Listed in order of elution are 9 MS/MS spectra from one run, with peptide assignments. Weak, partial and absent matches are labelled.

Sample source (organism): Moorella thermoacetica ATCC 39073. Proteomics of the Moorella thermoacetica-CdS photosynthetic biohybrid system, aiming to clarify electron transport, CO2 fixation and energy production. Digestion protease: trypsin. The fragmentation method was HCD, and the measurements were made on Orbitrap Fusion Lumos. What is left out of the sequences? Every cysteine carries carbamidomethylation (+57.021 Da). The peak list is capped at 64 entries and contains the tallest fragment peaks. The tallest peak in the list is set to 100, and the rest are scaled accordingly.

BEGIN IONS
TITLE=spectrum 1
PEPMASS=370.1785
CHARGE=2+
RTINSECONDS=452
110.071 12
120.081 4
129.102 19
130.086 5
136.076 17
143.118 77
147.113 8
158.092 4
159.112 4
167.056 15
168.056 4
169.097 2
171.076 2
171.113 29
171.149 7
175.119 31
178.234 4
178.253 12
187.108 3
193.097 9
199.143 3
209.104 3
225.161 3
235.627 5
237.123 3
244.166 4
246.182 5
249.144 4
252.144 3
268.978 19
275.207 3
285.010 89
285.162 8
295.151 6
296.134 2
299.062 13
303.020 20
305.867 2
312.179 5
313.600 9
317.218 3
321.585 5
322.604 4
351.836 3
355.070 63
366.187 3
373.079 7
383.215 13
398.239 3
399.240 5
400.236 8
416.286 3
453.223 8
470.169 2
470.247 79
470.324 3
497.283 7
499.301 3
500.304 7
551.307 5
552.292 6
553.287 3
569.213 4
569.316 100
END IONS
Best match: unknown
Observed mass: 738.342 Da

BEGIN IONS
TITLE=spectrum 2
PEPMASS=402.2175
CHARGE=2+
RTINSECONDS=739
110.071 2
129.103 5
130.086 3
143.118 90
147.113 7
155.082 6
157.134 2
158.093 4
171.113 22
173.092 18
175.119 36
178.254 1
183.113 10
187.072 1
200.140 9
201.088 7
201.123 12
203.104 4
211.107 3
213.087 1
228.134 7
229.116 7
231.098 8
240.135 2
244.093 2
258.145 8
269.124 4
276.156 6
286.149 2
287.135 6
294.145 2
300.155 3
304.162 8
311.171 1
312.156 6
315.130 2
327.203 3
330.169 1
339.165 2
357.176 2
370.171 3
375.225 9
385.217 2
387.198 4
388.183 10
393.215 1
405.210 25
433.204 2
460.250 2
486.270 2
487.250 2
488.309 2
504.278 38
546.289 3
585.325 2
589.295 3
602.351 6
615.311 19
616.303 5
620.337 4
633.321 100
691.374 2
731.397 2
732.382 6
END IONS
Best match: unassigned
Observed mass: 802.420 Da
A peptide near this m/z would explain some peaks: AENIVEK (2+, m/z 401.72): y1 147.113, b2 201.088, y2 276.156, b3 315.130, y3 375.225, y4 488.309, y5 602.351, y6 731.397

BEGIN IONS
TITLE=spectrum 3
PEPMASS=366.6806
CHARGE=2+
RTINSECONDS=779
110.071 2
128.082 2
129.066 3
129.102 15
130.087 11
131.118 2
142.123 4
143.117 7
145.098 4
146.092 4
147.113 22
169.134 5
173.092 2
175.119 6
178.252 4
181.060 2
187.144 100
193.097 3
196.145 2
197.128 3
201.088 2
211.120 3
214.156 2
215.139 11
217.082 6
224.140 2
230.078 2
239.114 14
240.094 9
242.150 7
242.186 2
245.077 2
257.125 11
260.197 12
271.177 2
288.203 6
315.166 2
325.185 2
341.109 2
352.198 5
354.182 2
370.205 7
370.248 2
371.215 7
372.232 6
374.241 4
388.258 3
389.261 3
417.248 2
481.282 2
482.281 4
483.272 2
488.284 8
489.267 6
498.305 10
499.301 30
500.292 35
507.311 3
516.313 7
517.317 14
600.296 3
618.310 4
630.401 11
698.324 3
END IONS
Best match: unassigned
Observed mass: 731.347 Da

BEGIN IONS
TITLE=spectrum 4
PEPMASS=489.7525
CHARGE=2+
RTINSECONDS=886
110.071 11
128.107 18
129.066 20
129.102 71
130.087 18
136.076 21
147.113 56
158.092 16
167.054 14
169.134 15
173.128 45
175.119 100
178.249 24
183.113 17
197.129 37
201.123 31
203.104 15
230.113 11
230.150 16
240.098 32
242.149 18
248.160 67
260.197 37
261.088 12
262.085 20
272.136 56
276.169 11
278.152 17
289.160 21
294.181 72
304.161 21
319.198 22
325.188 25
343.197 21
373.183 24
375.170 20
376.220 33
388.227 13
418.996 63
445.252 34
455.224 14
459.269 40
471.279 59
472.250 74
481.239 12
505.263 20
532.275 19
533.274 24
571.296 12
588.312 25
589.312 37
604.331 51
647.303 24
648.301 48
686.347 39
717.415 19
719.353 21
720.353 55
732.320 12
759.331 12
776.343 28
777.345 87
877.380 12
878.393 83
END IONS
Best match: M[+15.9949]NIVQETK [fair, 75%]; something unlisted [speculative, 25%]
Observed mass: 977.490 Da
Peak assignments:
y1-H2O 129.102
y1-NH3 130.087
y1 147.113
y2-H2O 230.150
y2 248.160
b2 262.085
b3 375.170
precursor-NH3^2 481.239
y4 505.263
y5 604.331
y6 717.415

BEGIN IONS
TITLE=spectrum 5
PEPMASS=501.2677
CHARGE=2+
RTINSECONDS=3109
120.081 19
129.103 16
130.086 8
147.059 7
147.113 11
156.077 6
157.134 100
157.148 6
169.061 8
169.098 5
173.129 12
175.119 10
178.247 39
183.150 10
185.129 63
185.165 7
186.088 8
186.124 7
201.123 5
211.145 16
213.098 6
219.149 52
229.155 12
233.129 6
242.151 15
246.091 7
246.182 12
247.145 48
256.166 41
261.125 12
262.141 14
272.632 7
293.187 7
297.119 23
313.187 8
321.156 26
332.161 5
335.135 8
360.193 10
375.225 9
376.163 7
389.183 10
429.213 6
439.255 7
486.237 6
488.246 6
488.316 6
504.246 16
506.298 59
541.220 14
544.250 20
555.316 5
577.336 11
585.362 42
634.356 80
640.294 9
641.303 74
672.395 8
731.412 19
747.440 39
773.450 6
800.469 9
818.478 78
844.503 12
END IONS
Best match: unknown
Observed mass: 1000.521 Da
A peptide near this m/z would explain some peaks: ALALGAPYVK (2+, m/z 501.80): y1 147.113, b2 185.129, y2 246.182, b3 256.166, y4 506.298, y5 577.336, y6 634.356, y7 747.440, y8 818.478

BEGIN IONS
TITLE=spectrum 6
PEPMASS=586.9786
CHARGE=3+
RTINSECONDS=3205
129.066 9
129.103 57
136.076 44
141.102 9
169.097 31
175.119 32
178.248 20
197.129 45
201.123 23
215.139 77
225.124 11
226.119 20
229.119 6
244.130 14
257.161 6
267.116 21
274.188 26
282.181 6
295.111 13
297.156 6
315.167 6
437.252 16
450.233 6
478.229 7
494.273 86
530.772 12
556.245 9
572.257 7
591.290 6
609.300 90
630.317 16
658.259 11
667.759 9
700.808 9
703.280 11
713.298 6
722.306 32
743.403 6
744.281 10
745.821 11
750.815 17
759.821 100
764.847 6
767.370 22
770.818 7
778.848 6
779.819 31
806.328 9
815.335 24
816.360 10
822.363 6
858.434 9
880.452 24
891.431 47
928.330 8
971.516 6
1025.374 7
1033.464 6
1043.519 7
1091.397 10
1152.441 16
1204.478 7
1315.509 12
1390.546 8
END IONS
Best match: not identified
Observed mass: 1757.914 Da

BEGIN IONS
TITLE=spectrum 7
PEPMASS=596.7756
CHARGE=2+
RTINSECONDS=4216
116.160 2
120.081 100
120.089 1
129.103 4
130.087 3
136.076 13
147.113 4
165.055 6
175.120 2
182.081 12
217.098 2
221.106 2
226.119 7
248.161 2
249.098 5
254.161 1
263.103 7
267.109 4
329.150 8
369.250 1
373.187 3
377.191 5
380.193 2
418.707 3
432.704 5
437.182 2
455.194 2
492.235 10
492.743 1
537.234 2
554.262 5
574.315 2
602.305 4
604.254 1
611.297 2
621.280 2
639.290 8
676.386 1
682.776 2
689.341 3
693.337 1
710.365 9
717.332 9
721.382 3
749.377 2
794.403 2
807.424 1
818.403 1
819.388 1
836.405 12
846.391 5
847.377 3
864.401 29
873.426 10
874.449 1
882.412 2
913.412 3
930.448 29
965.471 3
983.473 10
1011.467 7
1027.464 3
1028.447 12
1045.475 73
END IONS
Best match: no peptide assigned
Observed mass: 1191.537 Da

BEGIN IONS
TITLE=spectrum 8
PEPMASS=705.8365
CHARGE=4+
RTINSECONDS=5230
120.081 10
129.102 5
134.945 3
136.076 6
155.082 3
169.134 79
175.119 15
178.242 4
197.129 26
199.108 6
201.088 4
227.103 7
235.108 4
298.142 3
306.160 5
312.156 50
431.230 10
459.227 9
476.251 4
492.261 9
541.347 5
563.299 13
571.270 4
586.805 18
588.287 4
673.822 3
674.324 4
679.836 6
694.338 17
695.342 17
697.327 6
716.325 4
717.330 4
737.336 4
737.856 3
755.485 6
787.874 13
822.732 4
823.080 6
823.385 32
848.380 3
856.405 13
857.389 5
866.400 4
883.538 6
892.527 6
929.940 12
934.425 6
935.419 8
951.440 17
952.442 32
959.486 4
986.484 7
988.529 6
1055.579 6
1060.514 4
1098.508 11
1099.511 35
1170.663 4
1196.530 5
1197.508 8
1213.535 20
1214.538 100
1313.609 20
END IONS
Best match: none found
Observed mass: 2819.317 Da

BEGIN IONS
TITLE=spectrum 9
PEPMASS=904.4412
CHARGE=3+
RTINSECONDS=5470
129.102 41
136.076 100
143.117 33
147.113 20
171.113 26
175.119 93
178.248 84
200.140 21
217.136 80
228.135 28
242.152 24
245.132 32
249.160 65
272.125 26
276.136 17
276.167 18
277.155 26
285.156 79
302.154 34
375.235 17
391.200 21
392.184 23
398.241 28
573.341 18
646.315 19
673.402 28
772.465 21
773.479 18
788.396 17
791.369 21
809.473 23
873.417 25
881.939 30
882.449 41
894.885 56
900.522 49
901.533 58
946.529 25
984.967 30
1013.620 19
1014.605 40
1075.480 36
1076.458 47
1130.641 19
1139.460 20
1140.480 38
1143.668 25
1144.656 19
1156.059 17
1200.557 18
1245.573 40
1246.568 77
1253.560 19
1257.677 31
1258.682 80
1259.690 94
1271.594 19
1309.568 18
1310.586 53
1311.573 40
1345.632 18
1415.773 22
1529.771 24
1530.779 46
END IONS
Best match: MLGVDNLYDDANMELAHHVNQALK [good, 90%]
PTMs: none; Observed mass: 2710.302 Da; Stretches of unproven order: M1-L2, D5-L7, Y8-D10, A11-M13, L15-A16, H18-V19, N20-L23
Peak assignments:
y1-H2O 129.102
imm(Y) 136.076
y1 147.113
a2 217.136
b2 245.132
int GVD 272.125
b3 302.154
int NLY 391.200
y5 573.341
y14^2 788.396
y7 809.473
y8 946.529
y17^2 984.967
y10 1130.641
y20^2 1156.059
y11 1259.690
Likely interfering peptide: YLDGVDEIQVNLAVTR (2+, m/z 902.97): y1 175.119, y2 276.167, b2 277.155, y3 375.235, b3 392.184, y6 673.402, y7 772.465, y8 900.522, y11 1257.677